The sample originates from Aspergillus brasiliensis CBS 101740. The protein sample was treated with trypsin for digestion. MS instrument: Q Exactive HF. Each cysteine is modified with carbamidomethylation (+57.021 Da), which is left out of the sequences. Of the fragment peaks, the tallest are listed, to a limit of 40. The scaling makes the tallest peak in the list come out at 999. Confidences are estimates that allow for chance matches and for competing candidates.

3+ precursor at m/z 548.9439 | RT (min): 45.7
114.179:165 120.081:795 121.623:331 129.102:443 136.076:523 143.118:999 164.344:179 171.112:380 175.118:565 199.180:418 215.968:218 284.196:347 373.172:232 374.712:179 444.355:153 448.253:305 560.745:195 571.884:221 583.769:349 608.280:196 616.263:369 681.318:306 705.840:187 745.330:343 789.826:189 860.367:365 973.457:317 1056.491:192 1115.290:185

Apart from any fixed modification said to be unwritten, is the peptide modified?
Yes, it is modified: oxidation on M6.

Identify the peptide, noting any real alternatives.
GILIQM[+15.9949]LDHCVSSR (0.99)

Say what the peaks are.
143.118 a2, 175.118 y1, 171.112 b2, 616.263 y10-NH3 2+, 860.367 y7, 284.196 b3, 745.330 y6, 973.457 y8, 681.318 y11 2+, 448.253 y4, 373.172 y6 2+, 608.280 y5, 560.745 y9 2+, 1056.491 y9-CH4SO

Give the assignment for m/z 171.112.
The ion at m/z 171.112 is b2, corresponding to the first 2 residues (GI), charge 1+.

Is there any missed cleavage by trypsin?
The peptide contains none.